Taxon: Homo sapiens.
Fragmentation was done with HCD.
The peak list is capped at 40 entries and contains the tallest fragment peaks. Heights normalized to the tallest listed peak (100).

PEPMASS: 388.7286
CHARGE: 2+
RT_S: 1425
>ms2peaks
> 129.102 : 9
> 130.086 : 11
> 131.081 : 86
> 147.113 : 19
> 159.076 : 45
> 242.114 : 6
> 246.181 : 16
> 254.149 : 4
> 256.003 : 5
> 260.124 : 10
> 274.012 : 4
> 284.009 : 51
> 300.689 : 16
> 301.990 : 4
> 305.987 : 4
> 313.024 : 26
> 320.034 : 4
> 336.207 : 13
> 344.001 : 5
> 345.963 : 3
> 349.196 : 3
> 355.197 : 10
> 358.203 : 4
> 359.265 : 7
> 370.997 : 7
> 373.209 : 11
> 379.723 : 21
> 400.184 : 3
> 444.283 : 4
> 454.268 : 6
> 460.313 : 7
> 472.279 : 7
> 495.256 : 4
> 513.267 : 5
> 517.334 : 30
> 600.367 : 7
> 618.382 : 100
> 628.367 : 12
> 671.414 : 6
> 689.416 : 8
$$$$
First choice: SATGTLVK
Posterior probability: 99%
PTMs: none | Molecular formula: C33H61N9O12 | Theoretical neutral mass: 775.4440 Da | Precursor error: -1.7 ppm | Intensity explained: 72% | Species: Homo sapiens | Measured neutral mass: 775.443 Da
Fragment assignments: y1 = 147.113, y2 = 246.181, y3 = 359.265, y4 = 460.313, y5 = 517.334, y6 = 618.382, y7 = 689.416, b2 = 159.076, b3 = 260.124, y1-18 = 129.102, y1-17 = 130.086, y6-18 = 600.367, y6-18^2 = 300.689, y7-18 = 671.414, y7-18^2 = 336.207, b3-18 = 242.114, b5-18 = 400.184, b6-18 = 513.267, a2 = 131.081, precursor-18^2 = 379.723, int(TGTL) = 373.209